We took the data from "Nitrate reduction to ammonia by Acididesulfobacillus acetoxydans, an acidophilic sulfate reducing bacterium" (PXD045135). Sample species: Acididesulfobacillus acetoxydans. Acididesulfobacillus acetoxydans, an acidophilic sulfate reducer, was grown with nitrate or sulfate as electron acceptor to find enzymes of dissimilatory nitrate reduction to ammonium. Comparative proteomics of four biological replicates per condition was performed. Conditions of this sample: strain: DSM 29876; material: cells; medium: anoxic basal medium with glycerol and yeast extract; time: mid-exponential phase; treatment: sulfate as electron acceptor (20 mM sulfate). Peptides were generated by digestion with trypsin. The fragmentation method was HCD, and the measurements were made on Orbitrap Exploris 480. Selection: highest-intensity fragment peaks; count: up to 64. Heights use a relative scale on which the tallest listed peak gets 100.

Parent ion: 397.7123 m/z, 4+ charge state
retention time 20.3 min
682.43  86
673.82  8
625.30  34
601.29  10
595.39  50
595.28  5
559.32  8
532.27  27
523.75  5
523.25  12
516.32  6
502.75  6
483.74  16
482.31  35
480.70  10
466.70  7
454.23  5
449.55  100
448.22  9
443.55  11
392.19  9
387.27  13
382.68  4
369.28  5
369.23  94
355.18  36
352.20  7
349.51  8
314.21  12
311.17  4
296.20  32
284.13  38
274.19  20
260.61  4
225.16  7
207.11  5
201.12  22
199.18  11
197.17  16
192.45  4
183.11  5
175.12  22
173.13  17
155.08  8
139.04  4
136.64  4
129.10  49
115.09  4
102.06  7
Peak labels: 102.06 = immonium E, 175.12 = y1, 225.16 = b2-NH3, 274.19 = y2, 387.27 = y3, 448.22 = y8++, 483.74 = y9++, 523.25 = y10-H2O++, 523.75 = y10-NH3++, 532.27 = y10++, 601.29 = b12++, 625.30 = y12++, 673.82 = y13++
Peptide call: KIPGEPAAAAQELVR plus a calcium ion in place of two protons (+37.947 Da), site not determined
Confidence: 0.90
Protein match: Electron transfer flavoprotein subunit beta (DEACI_0459, A0A8S0X370)
Precursor neutral mass: 1586.820 Da